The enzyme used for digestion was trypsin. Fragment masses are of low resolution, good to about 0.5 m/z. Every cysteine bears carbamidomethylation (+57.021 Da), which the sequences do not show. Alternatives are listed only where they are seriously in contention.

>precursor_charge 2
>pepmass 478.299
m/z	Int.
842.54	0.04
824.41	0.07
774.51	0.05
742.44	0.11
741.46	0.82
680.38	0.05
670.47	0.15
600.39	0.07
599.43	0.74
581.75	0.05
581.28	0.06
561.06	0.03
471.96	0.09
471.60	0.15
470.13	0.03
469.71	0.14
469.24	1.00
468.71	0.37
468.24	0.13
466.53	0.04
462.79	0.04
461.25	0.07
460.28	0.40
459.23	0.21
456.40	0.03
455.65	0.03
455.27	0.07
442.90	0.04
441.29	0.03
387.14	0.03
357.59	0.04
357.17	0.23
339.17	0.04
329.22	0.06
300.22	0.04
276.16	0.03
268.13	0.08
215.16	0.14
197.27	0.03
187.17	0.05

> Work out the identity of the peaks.
276.16 -> y(2) +TR, 599.43 -> y(5) +PLL, 300.22 -> y(5) 2+, 670.47 -> y(6) +A, 741.46 -> y(7) +A, 842.54 -> y(8) +T, 215.16 -> b(2) +LT, 357.17 -> b(4) +AA, 680.38 -> b(7) +PLL, 824.41 -> y(8)-H2O, 197.27 -> b(2)-H2O, 268.13 -> b(3)-H2O, 339.17 -> b(4)-H2O, 187.17 -> a(2), 329.22 -> a(4), 469.24 -> precursor-H2O 2+, 600.39 -> y(5) iso1, 742.44 -> y(7) iso1

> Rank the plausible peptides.
LTAAPLLTR
Confidence: near certain, 98%
Other possibilities: none

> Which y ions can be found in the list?
y2, y5, y6, y7 and y8.

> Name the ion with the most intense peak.
The ion observed at m/z 469.24 is precursor-H2O 2+. It represents the whole peptide after loss of water.

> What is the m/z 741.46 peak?
m/z 741.46 represents y(7), namely the last 7 residues (AAPLLTR), charge 1+.